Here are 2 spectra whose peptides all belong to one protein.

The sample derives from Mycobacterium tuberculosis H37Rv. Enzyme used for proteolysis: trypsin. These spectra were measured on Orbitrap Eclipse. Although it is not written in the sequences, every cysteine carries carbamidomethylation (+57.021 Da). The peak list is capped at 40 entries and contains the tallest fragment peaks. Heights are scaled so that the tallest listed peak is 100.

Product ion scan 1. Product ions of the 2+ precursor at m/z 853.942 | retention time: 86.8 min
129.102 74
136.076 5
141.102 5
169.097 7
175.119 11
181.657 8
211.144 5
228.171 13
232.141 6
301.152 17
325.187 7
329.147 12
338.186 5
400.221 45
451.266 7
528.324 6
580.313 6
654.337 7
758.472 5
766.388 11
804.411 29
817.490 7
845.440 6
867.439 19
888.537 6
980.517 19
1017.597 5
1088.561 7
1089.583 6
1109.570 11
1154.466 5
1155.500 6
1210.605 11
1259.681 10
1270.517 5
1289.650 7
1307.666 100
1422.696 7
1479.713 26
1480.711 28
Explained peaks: 175.119 (y1) | 338.186 (y2) | 451.266 (y3) | 580.313 (y4) | 766.388 (y5) | 867.439 (y6) | 980.517 (y7) | 1109.570 (y8) | 1210.605 (y9) | 1307.666 (y10) | 654.337 (y10(2+)) | 1422.696 (y11) | 1479.713 (y12) | 804.411 (y13(2+)) | 228.171 (b2) | 400.221 (b4) | 1289.650 (y10-18) | 211.144 (b2-17) | 845.440 (prec-17(2+)) | 301.152 (int(KGD)) | 136.076 (immonium Y) | 1480.711 (y12 M+1)
Best candidate: VKGDPTELTWEIYR - firm

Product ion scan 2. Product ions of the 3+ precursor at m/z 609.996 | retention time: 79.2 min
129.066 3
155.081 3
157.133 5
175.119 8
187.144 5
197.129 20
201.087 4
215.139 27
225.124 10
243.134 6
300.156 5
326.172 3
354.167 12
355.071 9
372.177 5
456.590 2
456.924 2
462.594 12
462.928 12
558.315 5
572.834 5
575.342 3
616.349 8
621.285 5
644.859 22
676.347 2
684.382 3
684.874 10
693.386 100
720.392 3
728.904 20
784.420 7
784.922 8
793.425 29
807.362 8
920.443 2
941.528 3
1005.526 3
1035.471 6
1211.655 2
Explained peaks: 175.119 (y1) | 575.342 (y4) | 572.834 (y10(2+)) | 616.349 (y11(2+)) | 644.859 (y12(2+)) | 693.386 (y13(2+)) | 728.904 (y14(2+)) | 793.425 (y15(2+)) | 243.134 (b2) | 372.177 (b3) | 558.315 (y4-17) | 684.382 (y13-18(2+)) | 684.874 (y13-17(2+)) | 720.392 (y14-17(2+)) | 784.420 (y15-18(2+)) | 225.124 (b2-18) | 354.167 (b3-18) | 215.139 (a2) | 129.066 (int(GA)) | 155.081 (int(PG)) | 197.129 (int(VP)) | 201.087 (int(EA)) | 784.922 (y15-18(2+) M+1)
Best candidate: EIEAPGSGATLQVPFRR - firm
Likely co-fragmented peptide: ALDLWETSER [z=2] - 300.156 (b3) | 621.285 (y5) | 807.362 (y6) | 920.443 (y7) | 1035.471 (y8)

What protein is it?
Phosphomethylpyrimidine synthase (thiC, P9WG79).

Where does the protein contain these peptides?
EIEAPGSGATLQVPFRR (23-39), VKGDPTELTWEIYR (210-223).

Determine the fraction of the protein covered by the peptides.
6% (31 of 547 residues).